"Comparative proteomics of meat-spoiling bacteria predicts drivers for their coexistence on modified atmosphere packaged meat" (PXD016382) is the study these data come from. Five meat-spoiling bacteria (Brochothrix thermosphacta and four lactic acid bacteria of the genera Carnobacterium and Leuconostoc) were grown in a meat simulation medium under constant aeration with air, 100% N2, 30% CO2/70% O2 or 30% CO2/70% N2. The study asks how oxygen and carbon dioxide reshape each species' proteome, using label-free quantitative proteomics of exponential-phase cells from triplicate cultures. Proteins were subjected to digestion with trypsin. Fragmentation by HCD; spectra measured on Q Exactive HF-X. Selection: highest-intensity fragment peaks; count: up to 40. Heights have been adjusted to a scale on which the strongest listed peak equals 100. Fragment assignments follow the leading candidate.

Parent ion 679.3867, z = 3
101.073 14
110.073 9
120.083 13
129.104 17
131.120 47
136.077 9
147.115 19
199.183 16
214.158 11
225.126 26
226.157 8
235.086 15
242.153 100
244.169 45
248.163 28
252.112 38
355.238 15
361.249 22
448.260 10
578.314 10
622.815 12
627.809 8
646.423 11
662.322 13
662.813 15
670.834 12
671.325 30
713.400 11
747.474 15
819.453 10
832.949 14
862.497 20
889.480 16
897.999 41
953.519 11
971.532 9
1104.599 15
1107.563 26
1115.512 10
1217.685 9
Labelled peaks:
  147.115 y1 +K
  248.163 y2 +T
  361.249 y3 +I
  646.423 y6 +TAI
  747.474 y7 +T
  862.497 y8 +D
  1104.599 y10 +NQ
  1217.685 y11 +L
  713.400 y13^2 +HA
  897.999 y16^2 +IQQ
  242.153 b2 +LQ
  355.238 b3 +I
  819.453 b7
  129.104 y1-H2O
  832.949 y15-NH3^2
  889.480 y16-NH3^2
  953.519 y17-NH3^2
  225.126 b2-NH3
  214.158 a2
  101.073 Imm-Q
  110.073 Imm-H
Proposed sequence: LQIQQHALNQDTTAIITK
Reliability: tentative
Competing matches: LQIQQHAINQDTTAIITK, tentative